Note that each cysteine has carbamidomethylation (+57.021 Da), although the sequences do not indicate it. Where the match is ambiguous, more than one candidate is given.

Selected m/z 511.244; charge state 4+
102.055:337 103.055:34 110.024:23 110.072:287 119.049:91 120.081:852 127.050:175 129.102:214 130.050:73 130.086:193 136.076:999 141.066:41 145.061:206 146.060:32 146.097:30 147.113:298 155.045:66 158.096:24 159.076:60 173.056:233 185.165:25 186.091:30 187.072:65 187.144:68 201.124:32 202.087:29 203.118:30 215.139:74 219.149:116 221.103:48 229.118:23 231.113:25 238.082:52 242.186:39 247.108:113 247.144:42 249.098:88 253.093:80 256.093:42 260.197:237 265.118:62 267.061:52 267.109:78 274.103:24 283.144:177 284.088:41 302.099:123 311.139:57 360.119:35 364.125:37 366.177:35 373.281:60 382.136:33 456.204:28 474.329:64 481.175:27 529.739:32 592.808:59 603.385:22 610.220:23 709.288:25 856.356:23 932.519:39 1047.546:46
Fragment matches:
  147.113 y1
  260.197 y2
  373.281 y3
  187.144 y3++
  474.329 y4
  173.056 b2
  302.099 b3
  129.102 y1-H2O
  130.086 y1-NH3
  242.186 y2-H2O
  603.385 y5-H2O
  932.519 y9-H2O
  1047.546 y10-H2O
  592.808 y11-H2O++
  155.045 b2-H2O
  284.088 b3-H2O
  145.061 a2
  274.103 a3
  159.076 internal GE-CO
  187.072 internal GE
  201.124 internal VE-CO
  215.139 internal TI
  219.149 internal FV-CO
  229.118 internal VE
  247.144 internal FV
  249.098 internal EH-H2O
  253.093 internal HD
  267.109 internal EH
  283.144 internal YF-CO
  311.139 internal YF
  364.125 internal EHD-H2O
  366.177 internal VEH
  382.136 internal EHD
  102.055 immonium E
  110.072 immonium H
  120.081 immonium F
  136.076 immonium Y
ID: DGEYFVEHDGGNTFTILK - 0.90
Chemical formula: C92H132N22O31 | Theoretical neutral mass: 2040.9429 Da | Bonds covered: 6 of 17 | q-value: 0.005 | Protein match: RCG31930 (Mup4, A0A8I6A4R9) | Protein's organism: Rattus norvegicus | Observed mass: 2040.947 Da | Order not shown by the fragments: D1-G2, Y4-F14

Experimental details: The analysed material came from Rattus norvegicus. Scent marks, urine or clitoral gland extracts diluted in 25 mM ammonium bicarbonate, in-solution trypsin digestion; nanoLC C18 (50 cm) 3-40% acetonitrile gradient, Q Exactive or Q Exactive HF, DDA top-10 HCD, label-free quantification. Recorded for this sample: method: nanoLC-MS/MS, data-dependent acquisition, label-free. Proteins were proteolysed with trypsin.